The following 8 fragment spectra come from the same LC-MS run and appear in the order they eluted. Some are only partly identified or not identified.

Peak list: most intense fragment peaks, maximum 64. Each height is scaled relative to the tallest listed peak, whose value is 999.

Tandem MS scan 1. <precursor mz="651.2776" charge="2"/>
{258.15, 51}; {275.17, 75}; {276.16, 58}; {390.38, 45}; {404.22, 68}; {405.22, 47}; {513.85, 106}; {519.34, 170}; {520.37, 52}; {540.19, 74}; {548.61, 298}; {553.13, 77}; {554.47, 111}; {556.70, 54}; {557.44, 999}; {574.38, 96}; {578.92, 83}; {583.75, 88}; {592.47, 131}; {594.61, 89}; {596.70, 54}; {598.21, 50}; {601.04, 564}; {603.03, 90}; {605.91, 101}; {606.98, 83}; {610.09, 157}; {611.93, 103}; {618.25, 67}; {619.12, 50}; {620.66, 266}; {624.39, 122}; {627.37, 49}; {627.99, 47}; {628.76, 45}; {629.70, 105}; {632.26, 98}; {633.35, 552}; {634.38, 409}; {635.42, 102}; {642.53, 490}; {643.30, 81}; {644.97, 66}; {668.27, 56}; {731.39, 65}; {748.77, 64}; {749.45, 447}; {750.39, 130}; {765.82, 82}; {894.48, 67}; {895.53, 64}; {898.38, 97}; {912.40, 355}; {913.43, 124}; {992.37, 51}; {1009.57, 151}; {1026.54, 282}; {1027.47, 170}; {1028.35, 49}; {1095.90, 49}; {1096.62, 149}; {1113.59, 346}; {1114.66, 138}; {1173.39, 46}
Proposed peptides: {"TSSNYDDDEKK": 0.99}
Explained intensity: 61%
Assigned peaks: 275.17 (y2), 404.22 (y3), 519.34 (y4), 634.38 (y5), 749.45 (y6), 912.40 (y7), 1026.54 (y8), 513.85 (y8++), 1113.59 (y9), 557.44 (y9++), 601.04 (y10++), 390.38 (b4), 668.27 (b6), 898.38 (b8), 1027.47 (b9), 731.39 (y6-H2O), 894.48 (y7-H2O), 1096.62 (y9-NH3), 258.15 (b3-H2O), 1009.57 (y8-NH3 or b9-H2O), 642.53 (prec-H2O++), 520.37 (y4 M+1), 635.42 (y5 M+1), 750.39 (y6 M+1), 913.43 (y7 M+1), 1028.35 (b9 M+1), 1114.66 (y9 M+1)

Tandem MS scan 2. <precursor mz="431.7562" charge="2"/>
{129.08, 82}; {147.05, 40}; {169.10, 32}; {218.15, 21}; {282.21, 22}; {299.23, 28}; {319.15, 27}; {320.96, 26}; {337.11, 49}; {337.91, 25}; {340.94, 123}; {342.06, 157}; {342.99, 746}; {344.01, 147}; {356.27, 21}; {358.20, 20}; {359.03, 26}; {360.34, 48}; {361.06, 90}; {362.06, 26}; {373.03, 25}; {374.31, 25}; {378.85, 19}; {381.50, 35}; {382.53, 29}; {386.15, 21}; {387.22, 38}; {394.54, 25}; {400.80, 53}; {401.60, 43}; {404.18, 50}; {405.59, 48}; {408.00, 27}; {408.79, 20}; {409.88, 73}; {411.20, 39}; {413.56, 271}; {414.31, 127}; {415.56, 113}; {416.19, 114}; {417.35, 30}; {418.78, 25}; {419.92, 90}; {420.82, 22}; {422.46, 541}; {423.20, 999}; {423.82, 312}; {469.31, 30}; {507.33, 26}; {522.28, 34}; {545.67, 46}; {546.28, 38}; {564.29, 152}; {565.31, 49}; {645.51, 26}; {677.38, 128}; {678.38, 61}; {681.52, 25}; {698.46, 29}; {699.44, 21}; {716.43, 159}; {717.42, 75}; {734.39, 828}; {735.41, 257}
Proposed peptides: {"KGLGTSTAK": 0.99}
Explained intensity: 43%
Assigned peaks: 147.05 (y1), 218.15 (y2), 319.15 (y3), 507.33 (y5), 564.29 (y6), 677.38 (y7), 734.39 (y8), 299.23 (b3), 356.27 (b4), 716.43 (b8), 129.08 (y1-H2O), 546.28 (y6-H2O), 169.10 (b2-NH3), 282.21 (b3-NH3), 698.46 (b8-H2O), 423.20 (prec-H2O++), 565.31 (y6 M+1), 678.38 (y7 M+1), 735.41 (y8 M+1)

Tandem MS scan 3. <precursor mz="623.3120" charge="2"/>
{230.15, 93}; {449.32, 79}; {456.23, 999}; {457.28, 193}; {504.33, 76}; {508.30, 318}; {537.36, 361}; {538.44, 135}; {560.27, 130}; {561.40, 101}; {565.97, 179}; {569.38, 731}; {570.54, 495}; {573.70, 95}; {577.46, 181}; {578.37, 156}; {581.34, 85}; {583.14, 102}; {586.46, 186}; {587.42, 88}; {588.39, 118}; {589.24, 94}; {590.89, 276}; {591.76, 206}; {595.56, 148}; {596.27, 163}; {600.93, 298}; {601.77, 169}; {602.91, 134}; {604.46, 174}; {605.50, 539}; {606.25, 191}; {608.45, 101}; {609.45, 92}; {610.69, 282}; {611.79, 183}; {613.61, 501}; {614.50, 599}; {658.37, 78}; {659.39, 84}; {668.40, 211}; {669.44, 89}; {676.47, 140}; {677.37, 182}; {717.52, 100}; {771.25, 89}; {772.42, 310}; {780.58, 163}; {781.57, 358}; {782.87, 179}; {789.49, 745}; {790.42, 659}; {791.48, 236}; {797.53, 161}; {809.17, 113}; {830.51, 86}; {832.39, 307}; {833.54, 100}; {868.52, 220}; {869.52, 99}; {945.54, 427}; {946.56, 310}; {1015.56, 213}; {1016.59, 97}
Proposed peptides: {"TQ(+0.98)M(+15.99)AEVLPSPR": 0.90, "TQM(+15.99)AEVLPSPR picked at isotope +1": 0.05}
The extra dalton could be deamidation or an isotope peak.
Explained intensity: 32%
Assigned peaks (top candidate): 456.23 (y4), 569.38 (y5), 668.40 (y6), 797.53 (y7), 868.52 (y8), 1015.56 (y9), 508.30 (y9++), 449.32 (b4), 677.37 (b6), 560.27 (b5-H2O), 659.39 (b6-H2O), 772.42 (b7-H2O), 614.50 (prec-H2O++), 457.28 (y4 M+1), 669.44 (y6 M+1), 869.52 (y8 M+1), 1016.59 (y9 M+1)

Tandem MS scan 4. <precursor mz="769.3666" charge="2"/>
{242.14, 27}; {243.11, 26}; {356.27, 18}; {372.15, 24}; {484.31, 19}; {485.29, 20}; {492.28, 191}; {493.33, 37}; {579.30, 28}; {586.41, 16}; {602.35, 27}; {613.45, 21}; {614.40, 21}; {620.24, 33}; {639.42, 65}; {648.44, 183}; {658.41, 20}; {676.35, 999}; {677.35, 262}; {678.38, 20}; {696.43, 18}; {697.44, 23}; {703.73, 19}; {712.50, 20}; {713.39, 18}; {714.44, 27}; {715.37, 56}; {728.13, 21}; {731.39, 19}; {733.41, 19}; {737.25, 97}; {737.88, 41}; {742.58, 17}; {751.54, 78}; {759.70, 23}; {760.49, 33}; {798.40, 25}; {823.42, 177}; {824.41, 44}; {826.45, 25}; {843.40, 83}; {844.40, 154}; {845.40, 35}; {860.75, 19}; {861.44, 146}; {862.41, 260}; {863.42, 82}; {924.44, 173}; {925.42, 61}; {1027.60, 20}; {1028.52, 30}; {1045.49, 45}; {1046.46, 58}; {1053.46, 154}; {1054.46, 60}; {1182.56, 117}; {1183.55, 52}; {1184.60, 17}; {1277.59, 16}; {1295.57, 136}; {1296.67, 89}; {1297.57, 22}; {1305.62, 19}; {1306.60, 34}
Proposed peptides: {"LQ(+0.98)LEETM(+15.99)PSPYGR": 0.50, "LQLEETM(+15.99)PSPYGR picked at isotope +1": 0.45}
The extra dalton could be deamidation or an isotope peak.
Assigned peaks (top candidate): 492.28 (y4), 579.30 (y5), 676.35 (y6), 823.42 (y7), 924.44 (y8), 1053.46 (y9), 1182.56 (y10), 1295.57 (y11), 648.44 (y11++), 243.11 (b2), 356.27 (b3), 485.29 (b4), 614.40 (b5), 715.37 (b6), 862.41 (b7), 1046.46 (b9), 1306.60 (b11), 658.41 (y6-H2O), 1277.59 (y11-H2O), 697.44 (b6-H2O), 844.40 (b7-H2O), 1028.52 (b9-H2O), 760.49 (prec-H2O++), 493.33 (y4 M+1), 677.35 (y6 M+1), 824.41 (y7 M+1), 863.42 (b7 M+1), 925.42 (y8 M+1), 1054.46 (y9 M+1), 1183.55 (y10 M+1), 1296.67 (y11 M+1)

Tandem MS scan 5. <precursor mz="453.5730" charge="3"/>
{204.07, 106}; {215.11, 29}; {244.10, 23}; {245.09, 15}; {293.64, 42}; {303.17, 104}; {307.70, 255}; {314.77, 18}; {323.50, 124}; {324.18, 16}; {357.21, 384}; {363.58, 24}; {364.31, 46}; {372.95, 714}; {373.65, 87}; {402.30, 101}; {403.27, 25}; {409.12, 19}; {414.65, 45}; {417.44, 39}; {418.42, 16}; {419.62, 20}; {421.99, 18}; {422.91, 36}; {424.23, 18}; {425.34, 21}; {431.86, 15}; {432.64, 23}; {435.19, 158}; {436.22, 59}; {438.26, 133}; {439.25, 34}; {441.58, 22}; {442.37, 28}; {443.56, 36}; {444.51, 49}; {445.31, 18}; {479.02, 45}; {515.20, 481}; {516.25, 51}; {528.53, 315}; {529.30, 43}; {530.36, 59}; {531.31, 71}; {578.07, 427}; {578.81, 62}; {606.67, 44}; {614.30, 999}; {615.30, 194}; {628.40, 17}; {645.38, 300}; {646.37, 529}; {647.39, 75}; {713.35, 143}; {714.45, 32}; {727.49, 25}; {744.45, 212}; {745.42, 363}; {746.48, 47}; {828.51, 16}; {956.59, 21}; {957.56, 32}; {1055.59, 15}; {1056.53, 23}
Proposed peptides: {"HVDYVVDQ(+0.98)VVGK": 0.90, "HVDYVVDQVVGK picked at isotope +1": 0.10}
The extra dalton could be deamidation or an isotope peak.
Explained intensity: 74%
Assigned peaks (top candidate): 204.07 (y2), 303.17 (y3), 402.30 (y4), 531.31 (y5), 646.37 (y6), 323.50 (y6++), 745.42 (y7), 372.95 (y7++), 422.91 (y8++), 515.20 (b4), 614.30 (b5), 307.70 (b5++), 713.35 (b6), 357.21 (b6++), 957.56 (b8), 1056.53 (b9), 528.53 (b9++), 578.07 (b10++), 403.27 (y4 M+1), 516.25 (b4 M+1), 615.30 (b5 M+1), 647.39 (y6 M+1), 714.45 (b6 M+1), 746.48 (y7 M+1)

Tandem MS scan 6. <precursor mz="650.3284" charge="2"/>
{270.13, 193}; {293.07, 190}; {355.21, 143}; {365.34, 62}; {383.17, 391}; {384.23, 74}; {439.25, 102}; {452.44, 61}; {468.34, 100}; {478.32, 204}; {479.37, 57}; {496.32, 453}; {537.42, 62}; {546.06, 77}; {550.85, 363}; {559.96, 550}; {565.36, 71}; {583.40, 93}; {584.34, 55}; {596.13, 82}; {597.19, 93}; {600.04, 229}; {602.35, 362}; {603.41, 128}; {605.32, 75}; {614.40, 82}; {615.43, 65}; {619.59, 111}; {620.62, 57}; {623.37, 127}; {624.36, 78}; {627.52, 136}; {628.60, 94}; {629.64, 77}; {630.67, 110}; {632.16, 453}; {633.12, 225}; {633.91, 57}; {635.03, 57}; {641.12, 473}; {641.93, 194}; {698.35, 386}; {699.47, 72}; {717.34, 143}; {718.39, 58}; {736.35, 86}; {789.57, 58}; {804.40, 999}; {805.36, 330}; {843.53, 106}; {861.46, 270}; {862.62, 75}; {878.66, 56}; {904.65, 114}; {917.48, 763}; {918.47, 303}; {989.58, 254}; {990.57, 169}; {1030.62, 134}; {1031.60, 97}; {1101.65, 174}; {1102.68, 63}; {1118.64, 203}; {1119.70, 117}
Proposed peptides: {"TPALISDYKEY": 0.99}
Explained intensity: 71%
Assigned peaks: 439.25 (y3), 602.35 (y4), 717.34 (y5), 804.40 (y6), 917.48 (y7), 1030.62 (y8), 1101.65 (y9), 600.04 (y10++), 270.13 (b3), 383.17 (b4), 496.32 (b5), 583.40 (b6), 698.35 (b7), 861.46 (b8), 989.58 (b9), 1118.64 (b10), 559.96 (b10++), 365.34 (b4-H2O), 478.32 (b5-H2O), 565.36 (b6-H2O), 843.53 (b8-H2O), 355.21 (a4), 468.34 (a5), 641.12 (prec-H2O++), 384.23 (b4 M+1), 603.41 (y4 M+1), 718.39 (y5 M+1), 805.36 (y6 M+1), 862.62 (b8 M+1), 918.47 (y7 M+1), 990.57 (b9 M+1), 1031.60 (y8 M+1), 1102.68 (y9 M+1), 1119.70 (b10 M+1)

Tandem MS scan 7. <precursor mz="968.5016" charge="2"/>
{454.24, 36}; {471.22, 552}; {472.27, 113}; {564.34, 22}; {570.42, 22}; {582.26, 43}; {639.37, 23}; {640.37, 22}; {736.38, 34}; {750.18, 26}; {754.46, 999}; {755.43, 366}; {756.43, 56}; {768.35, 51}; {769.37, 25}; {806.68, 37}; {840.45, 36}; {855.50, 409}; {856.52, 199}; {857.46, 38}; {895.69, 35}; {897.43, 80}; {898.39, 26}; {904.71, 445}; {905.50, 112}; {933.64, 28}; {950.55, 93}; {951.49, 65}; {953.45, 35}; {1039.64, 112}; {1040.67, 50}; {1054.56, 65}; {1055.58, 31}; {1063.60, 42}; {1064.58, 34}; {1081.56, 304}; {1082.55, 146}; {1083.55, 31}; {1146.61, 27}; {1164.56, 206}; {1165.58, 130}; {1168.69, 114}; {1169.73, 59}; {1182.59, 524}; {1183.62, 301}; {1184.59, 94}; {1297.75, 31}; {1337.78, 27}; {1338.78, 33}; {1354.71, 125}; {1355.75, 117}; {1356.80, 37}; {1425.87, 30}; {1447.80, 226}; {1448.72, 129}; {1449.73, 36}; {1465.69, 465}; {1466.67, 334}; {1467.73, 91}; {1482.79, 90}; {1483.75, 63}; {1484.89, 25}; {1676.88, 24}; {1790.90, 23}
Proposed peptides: {"GAPVEGAGEEALTPSVPINK": 0.99}
Explained intensity: 87%
Assigned peaks: 471.22 (y4), 570.42 (y5), 754.46 (y7), 855.50 (y8), 1039.64 (y10), 1168.69 (y11), 1297.75 (y12), 1354.71 (y13), 1425.87 (y14), 1482.79 (y15), 904.71 (y18++), 582.26 (b7), 768.35 (b9), 897.43 (b10), 1081.56 (b12), 1182.59 (b13), 1465.69 (b16), 736.38 (y7-H2O), 950.55 (y9-H2O), 1337.78 (y13-NH3), 1790.90 (y18-NH3), 564.34 (b7-H2O), 1063.60 (b12-H2O), 1164.56 (b13-H2O), 1447.80 (b16-H2O), 472.27 (y4 M+1), 755.43 (y7 M+1), 769.37 (b9 M+1), 856.52 (y8 M+1), 898.39 (b10 M+1), 1040.67 (y10 M+1), 1064.58 (b12-H2O M+1), 1082.55 (b12 M+1), 1165.58 (b13-H2O M+1), 1169.73 (y11 M+1), 1183.62 (b13 M+1), 1355.75 (y13 M+1), 1448.72 (b16-H2O M+1), 1466.67 (b16 M+1), 1483.75 (y15 M+1)

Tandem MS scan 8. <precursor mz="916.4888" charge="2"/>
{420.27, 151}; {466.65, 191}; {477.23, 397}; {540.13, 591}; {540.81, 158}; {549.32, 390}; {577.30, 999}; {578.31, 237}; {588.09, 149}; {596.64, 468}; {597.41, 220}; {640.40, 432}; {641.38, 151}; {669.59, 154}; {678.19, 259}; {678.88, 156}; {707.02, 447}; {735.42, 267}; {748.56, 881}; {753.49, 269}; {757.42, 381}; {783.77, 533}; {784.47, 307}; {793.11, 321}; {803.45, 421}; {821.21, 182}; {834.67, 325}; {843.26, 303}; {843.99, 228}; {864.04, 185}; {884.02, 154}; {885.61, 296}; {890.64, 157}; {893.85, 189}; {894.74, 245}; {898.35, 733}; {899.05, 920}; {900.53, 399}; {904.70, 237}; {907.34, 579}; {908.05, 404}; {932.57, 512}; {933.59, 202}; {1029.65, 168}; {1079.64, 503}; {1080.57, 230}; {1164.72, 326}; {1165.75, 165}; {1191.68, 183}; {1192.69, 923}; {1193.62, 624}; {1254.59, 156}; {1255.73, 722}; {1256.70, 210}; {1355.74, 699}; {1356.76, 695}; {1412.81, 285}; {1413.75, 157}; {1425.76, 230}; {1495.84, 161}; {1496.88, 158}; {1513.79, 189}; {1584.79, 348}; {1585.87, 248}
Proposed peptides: {"RLHGLPEQ(+0.98)FLYGTATK": 0.99}
Explained intensity: 56%
Assigned peaks: 420.27 (y4), 477.23 (y5), 640.40 (y6), 753.49 (y7), 900.53 (y8), 1029.65 (y9), 1255.73 (y11), 1425.76 (y13), 577.30 (b5), 803.45 (b7), 932.57 (b8), 1079.64 (b9), 1192.69 (b10), 1355.74 (b11), 1412.81 (b12), 707.02 (b12++), 1513.79 (b13), 757.42 (b13++), 1584.79 (b14), 793.11 (b14++), 735.42 (y7-H2O), 1495.84 (b13-H2O), 907.34 (prec-H2O++), 578.31 (b5 M+1), 641.38 (y6 M+1), 933.59 (b8 M+1), 1080.57 (b9 M+1), 1193.62 (b10 M+1), 1256.70 (y11 M+1), 1356.76 (b11 M+1), 1413.75 (b12 M+1), 1496.88 (b13-H2O M+1), 1585.87 (b14 M+1)

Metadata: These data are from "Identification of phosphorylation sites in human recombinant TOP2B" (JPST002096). Sample from Homo sapiens. The study asks how ERK1 and ERK2 regulate TOP2B during immediate early gene transcription. Recombinant deubiquitinated human TOP2B purified from HEK293 cells was phosphorylated in vitro by ERK1 or ERK2 forms, or given kinase storage buffer only, and the TOP2B gel band was analysed to map phosphorylation sites. Sample conditions: strain: HEK293 (protein source); material: recombinant deubiquitinated TOP2B protein, gel band; treatment: none (ERK storage buffer); method: nano C18 LC-MS/MS, LTQ-Orbitrap Velos Pro, CID top-10. Enzyme: trypsin. Acquired with CID fragmentation. MS2 resolution: low (0.5 m/z tolerance).